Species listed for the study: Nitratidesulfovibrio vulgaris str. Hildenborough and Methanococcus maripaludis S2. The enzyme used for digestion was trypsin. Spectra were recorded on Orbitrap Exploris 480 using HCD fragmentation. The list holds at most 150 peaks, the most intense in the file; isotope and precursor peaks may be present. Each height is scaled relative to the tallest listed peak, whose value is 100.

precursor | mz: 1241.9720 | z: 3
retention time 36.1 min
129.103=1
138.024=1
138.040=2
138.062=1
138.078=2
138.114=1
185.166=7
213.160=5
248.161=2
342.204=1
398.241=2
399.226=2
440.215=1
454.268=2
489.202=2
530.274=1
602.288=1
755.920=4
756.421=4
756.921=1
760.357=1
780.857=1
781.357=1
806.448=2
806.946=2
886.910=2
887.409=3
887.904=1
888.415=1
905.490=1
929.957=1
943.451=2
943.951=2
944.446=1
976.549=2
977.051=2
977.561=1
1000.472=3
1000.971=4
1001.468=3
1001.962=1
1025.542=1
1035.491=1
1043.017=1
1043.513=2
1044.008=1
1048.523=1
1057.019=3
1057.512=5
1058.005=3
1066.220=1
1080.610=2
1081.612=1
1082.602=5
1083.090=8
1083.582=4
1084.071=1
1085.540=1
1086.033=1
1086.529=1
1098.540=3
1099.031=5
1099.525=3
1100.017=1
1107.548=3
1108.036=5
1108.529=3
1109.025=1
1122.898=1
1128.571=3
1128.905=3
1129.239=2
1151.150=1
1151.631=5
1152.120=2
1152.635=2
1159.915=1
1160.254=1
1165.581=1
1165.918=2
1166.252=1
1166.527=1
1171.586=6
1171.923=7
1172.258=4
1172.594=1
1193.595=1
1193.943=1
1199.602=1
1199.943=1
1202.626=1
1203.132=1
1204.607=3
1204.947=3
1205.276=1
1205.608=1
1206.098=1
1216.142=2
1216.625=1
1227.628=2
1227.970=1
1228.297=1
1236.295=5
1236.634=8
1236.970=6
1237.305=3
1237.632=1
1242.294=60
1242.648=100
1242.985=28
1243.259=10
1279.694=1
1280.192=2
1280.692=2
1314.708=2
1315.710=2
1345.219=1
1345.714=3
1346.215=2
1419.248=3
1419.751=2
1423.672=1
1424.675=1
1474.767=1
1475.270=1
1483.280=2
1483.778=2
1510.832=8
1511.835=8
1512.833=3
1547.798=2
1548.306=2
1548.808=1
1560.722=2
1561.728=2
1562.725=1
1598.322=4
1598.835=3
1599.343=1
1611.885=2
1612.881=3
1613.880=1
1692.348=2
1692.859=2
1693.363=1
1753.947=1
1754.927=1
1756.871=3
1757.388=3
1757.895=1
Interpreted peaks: 1236.63 prec-NH3+++ isotope, 1510.83 y13+, 1511.84 y13+ isotope, 185.17 a2+, 1236.97 prec-NH3+++ 2nd isotope, 1082.60 y19++, 1099.03 b19-NH3++, 1236.30 prec-NH3+++, 1057.51 b18++ isotope, 213.16 b2+, 1000.97 b17++ isotope, 756.42 y13++ isotope, 755.92 y13++, 1001.47 b17++ 2nd isotope, 1000.47 b17++, 1057.02 b18++, 1098.54 b19-H2O++, 1512.83 y13+ 2nd isotope, 1237.31 prec-NH3+++ 3rd isotope, 1099.53 b19-NH3++ isotope, 1107.55 b19++, 887.41 b15++ isotope, 1345.71 y23++ isotope, 1058.01 b18++ 2nd isotope, 1612.88 y14+ isotope, 1080.61 y9+, 1611.89 y14+, 886.91 b15++, 1280.19 y22++ isotope, 1560.72 b13+, 1314.71 y11+, 399.23 b4+, 1561.73 b13+ isotope, 943.95 b16++ isotope, 806.95 y14++ isotope, 1315.71 y11+ isotope, 806.45 y14++, 977.05 y17++ isotope, 943.45 b16++, 1280.69 y22++ 2nd isotope, 1346.22 y23++ 2nd isotope, 976.55 y17++, 248.16 y2+, 1081.61 y9+ isotope, 756.92 y13++ 2nd isotope, 1035.49 b9+, 1001.96 b17++ 3rd isotope, 887.90 b15++ 2nd isotope, 944.45 b16++ 2nd isotope, 1279.69 y22++, 530.27 b5+, 342.20 b3+, 1562.73 b13+ 2nd isotope, 440.22 int PDIN, 129.10 y1-H2O+, 780.86 b13++, 977.56 y17++ 2nd isotope, 781.36 b13++ isotope, 1423.67 b12+, 1613.88 y14+ 2nd isotope, 1166.53 b10+, 1424.68 b12+ isotope, 760.36 b7+, 1345.22 y23++, 1025.54 y18-NH3++
Candidate: IVEGMTEQFMKEHPDINITPVYAGIYRETLTK (prob. 99%)
Elemental formula: C167H263N41O51S2 | Calculated monoisotopic mass: 3722.8688 Da | Mass error: +6.8 ppm | Bond coverage: 17 of 31 | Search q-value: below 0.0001 | Order not shown by the fragments: I1-V2, T6-E7, Q8-F9, K11-E12, P14-D15, P20-V21, Y22-A23, G24-L30, T31-K32
Likely also present: MVEEIKPDFIVYIGPNPAAPGPK, 2+, precursor 1241.66. Ions: 398.24 y4+, 489.20 b4+, 602.29 b5+, 905.49 y10+, 1202.63 b10+